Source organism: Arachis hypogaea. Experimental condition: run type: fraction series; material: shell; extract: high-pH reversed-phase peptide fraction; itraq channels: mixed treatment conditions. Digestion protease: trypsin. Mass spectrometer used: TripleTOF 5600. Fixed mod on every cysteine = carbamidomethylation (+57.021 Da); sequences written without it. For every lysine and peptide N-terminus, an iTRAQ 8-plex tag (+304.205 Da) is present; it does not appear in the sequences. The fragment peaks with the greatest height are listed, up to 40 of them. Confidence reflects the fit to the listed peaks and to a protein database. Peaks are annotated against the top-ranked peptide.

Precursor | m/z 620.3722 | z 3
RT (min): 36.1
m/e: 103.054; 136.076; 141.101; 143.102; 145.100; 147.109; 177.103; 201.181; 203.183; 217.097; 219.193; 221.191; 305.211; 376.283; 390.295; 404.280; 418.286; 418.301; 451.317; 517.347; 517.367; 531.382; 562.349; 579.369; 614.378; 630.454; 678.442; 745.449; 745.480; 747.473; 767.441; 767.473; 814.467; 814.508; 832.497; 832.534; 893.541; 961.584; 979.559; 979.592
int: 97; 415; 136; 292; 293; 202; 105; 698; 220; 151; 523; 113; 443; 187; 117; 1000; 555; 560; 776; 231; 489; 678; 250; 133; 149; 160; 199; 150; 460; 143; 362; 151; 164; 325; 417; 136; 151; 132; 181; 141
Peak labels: y1 (451.317), y2 (579.369), y4 (767.441), b1 (404.280), b2 (517.367), b3 (630.454), b4 (745.480), b5 (832.497), b6 (979.592), y2-NH3 (562.349), b5-H2O (814.508), b6-H2O (961.584), a1 (376.283), parent-H2O³⁺ (614.378), whole tag (305.211)
Proposed sequence: VLLDSFISTQK
Assignment confidence: very strong
PTMs: only the fixed ones
Chemical formula: C71[13C]14H143N19[15N]2O24
Bonds covered: 9 of 10
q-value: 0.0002